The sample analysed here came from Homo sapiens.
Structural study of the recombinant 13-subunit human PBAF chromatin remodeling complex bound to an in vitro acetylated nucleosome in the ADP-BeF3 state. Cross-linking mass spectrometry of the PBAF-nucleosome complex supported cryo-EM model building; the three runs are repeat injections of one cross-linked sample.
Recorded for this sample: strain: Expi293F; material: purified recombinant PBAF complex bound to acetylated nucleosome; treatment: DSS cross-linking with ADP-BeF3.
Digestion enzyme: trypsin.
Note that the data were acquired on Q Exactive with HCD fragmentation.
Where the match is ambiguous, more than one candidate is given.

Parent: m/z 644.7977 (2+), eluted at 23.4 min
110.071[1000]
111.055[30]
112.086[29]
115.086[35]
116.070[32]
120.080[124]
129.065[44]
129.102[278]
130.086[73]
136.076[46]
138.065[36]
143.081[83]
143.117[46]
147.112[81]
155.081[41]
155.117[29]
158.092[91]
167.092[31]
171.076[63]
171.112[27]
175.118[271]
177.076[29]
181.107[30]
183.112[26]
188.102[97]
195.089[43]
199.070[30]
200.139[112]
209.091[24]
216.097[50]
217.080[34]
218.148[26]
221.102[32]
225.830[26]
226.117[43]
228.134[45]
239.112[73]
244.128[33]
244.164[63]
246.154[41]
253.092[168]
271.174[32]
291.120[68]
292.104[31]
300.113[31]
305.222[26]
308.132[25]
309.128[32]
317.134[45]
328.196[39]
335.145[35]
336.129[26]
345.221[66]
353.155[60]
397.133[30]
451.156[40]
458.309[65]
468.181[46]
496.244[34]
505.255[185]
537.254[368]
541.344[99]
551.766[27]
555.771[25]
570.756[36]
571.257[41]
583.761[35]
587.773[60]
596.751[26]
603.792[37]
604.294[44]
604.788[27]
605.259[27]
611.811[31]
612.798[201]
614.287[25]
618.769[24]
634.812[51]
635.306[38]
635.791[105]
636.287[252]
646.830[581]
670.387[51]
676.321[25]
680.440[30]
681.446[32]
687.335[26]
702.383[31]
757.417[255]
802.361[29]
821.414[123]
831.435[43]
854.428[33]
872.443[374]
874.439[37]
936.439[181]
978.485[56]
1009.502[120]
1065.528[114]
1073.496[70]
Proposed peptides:
  NTHDSEM(ox)LGLR, 99%
Theoretical neutral mass: 1287.5877 Da | Cleavages seen: 7 of 10 | Source protein: Isoform 7 of Protein polybromo-1 (PBRM1, Q86U86-7) | Position in protein: 515-525 | Organism: Homo sapiens | Precursor neutral mass: 1287.581 Da | Order not shown by the fragments: S5-M7, G9-L10
Ions assigned:
* 110.071 = immonium H
* 112.086 = immonium R-NH3
* 158.092 = y1-NH3
* 175.118 = y1
* 188.102 = a2
* 199.070 = b2-NH3
* 216.097 = b2
* 271.174 = y2-NH3
* 328.196 = y3-NH3
* 335.145 = b3-H2O
* 336.129 = b3-NH3
* 345.221 = y3
* 353.155 = b3
* 451.156 = b4-NH3
* 458.309 = y4
* 468.181 = b4
* 505.255 = y9-CH4SO^2
* 537.254 = y9^2
* 541.344 = y5-CH4SO
* 587.773 = y10^2
* 612.798 = precursor-CH4SO^2
* 635.791 = precursor-H2O^2
* 636.287 = precursor-NH3^2
* 670.387 = y6-CH4SO
* 757.417 = y7-CH4SO
* 821.414 = y7
* 872.443 = y8-CH4SO
* 936.439 = y8
* 1009.502 = y9-CH4SO
* 1073.496 = y9